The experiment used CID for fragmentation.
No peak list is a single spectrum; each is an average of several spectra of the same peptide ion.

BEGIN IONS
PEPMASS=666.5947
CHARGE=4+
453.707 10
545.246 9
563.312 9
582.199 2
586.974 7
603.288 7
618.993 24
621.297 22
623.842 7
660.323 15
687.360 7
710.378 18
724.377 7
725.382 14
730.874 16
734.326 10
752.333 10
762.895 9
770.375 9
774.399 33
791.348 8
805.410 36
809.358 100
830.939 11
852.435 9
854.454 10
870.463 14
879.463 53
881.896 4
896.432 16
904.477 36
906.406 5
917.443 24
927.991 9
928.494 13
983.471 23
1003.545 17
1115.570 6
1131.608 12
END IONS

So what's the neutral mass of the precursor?
Evaluating 4 × (m/z − 1.00728) gives 2662.350 Da.

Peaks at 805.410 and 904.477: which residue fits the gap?
Delta = 99.067; match: valine (V) (residue mass 99.068).

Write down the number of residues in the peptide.
Peptide length = 24 residues.

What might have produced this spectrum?
KVMFDMGPPISSELQVVSFHTVSK - very strong

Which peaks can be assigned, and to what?
mz,ion
453.707,b8(2+)
603.288,b5-H2O
618.993,y17(3+)
621.297,b5
687.360,y12(2+)
730.874,y13(2+)
734.326,b6-H2O
752.333,b6
774.399,y14(2+)
791.348,b7-H2O
805.410,y7
809.358,b7
830.939,y15(2+)
870.463,y16-H2O(2+)
879.463,y16(2+)
904.477,y8
906.406,b8
927.991,y17(2+)
928.494,y17(2+) iso1
1003.545,y9
1131.608,y10

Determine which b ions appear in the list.
b5, b6, b7 and b8.

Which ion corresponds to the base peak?
The ion b7 gives the peak at m/z 809.358; it corresponds to the first 7 residues (KVMFDMG), charge 1+.

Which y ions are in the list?
y7, y8, y9, y10, y12, y13, y14, y15, y16 and y17.

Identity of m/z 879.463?
The ion at m/z 879.463 is y16(2+), corresponding to the last 16 residues (PISSELQVVSFHTVSK), charge 2+.